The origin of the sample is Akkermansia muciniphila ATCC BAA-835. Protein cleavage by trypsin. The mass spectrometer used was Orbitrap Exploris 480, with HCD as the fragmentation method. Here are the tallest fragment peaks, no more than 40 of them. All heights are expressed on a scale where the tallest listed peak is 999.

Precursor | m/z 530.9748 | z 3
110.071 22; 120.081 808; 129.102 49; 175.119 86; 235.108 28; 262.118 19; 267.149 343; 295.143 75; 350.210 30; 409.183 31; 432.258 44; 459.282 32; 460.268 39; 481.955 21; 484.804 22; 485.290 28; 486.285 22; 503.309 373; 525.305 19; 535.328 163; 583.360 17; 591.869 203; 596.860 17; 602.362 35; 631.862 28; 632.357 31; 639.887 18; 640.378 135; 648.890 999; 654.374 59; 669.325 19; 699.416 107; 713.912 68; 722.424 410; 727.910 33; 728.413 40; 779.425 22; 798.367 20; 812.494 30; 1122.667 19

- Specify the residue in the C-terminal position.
  Arginine [R].

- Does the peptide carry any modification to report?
  No, none.

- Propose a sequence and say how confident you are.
  FFNLTRLPAVKER (confidence 0.99)

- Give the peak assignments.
  120.081 (imm F), 175.119 (y1+), 262.118 (int. FN), 267.149 (a2+), 295.143 (b2+), 350.210 (y6++), 409.183 (b3+), 432.258 (y3+), 481.955 (y12+++), 484.804 (y8++), 525.305 (precursor-NH3+++), 535.328 (y9++), 583.360 (y10-NH3++), 591.869 (y10++), 602.362 (y5+), 639.887 (y11-H2O++), 640.378 (y11-NH3++), 648.890 (y11++), 699.416 (y6+), 713.912 (y12-NH3++), 722.424 (y12++), 779.425 (b6+), 812.494 (y7+)